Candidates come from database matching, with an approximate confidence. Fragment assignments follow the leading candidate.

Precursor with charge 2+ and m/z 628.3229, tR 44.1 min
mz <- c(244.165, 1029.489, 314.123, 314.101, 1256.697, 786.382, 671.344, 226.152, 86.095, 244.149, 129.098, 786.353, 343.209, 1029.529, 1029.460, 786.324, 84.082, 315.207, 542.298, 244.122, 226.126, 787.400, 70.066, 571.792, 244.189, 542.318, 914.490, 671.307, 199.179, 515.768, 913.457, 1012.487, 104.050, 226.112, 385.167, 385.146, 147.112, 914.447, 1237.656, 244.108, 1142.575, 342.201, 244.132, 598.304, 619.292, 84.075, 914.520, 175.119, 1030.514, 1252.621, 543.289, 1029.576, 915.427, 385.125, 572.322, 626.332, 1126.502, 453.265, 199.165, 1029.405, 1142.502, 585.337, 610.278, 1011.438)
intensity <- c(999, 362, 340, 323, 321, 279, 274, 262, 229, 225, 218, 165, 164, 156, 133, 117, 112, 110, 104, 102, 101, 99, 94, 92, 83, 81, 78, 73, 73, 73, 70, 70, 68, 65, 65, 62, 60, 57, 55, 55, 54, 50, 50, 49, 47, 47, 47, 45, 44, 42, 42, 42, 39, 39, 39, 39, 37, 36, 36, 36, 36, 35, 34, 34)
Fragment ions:
175.119: y1 +R
343.209: y3 +PA
542.298: y5 +AQ
671.344: y6 +E
786.382: y7 +D
1029.489: y9 +DK
1142.575: y10 +L
571.792: y10^2
342.201: b3 +ILD
913.457: b8
453.265: b4-NH3
199.179: a2
70.066: immonium P
84.082: immonium K-NH3
86.095: immonium L/I
914.447: b8 13C
Call: ILDKDEAQPAR, probability 0.99
Modified residues: none; Chemical formula: C53H90N16O19; Theoretical neutral mass: 1254.6568 Da; Precursor error: -20.3 ppm; Matched intensity: 28%; Bond coverage: 8 of 10; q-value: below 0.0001; From protein: Arginine--tRNA ligase (argS, A5VL03); Residues: 526-536

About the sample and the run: The study characterizes membrane vesicles shed by Lactobacillus species and compares the protein content of purified vesicles with that of the producing cell pellets. Vesicles and pellets were harvested at 60 h from anaerobic MRS cultures in biological triplicate and analysed by shotgun proteomics. Conditions of this sample: organism: Lactobacillus reuteri; strain: ATCC 23272; material: cell pellet; time: 60 h growth; medium: MRS broth, anaerobic. The protease used was trypsin. Mass spectrometer used: TripleTOF 5600.